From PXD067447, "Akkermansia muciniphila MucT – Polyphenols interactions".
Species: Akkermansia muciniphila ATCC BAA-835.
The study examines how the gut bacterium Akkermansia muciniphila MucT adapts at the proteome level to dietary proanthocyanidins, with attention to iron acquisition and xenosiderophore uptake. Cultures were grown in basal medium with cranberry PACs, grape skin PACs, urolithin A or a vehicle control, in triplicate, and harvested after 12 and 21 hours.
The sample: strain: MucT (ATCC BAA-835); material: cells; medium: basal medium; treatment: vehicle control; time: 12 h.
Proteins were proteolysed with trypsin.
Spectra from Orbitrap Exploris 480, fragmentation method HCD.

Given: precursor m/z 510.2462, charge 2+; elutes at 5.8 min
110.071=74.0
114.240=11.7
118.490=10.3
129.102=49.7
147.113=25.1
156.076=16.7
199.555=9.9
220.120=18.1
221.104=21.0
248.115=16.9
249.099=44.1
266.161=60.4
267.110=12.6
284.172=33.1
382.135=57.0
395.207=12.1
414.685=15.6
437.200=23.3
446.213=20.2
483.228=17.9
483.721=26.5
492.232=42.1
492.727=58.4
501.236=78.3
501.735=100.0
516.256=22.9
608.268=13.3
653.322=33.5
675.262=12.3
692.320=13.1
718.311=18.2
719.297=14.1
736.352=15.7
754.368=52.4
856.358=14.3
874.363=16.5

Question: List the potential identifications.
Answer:
#1 QHTHTMHK 99%

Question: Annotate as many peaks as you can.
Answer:
immonium H	110.07
y1-H2O	129.10
y1	147.11
b2-H2O	248.12
b2-NH3	249.10
y2-H2O	266.16
y2	284.17
b7^2	437.20
y7^2	446.21
prec-H2O^2	501.24
prec-NH3^2	501.74
y4	516.26
y5	653.32
b6-H2O	718.31
b6-NH3	719.30
y6-H2O	736.35
y6	754.37
b7-NH3	856.36

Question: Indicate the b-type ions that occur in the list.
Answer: b7.

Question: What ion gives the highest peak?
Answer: m/z 501.735, ion prec-NH3^2, the whole peptide after loss of ammonia.

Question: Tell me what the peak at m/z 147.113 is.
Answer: Ion y1 is the peak at m/z 147.113: the last residue (K), charge 1+.

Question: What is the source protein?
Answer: Fucosyltransferase C-terminal domain-containing protein (Amuc_0762, B2UQ63), residues 150 to 157.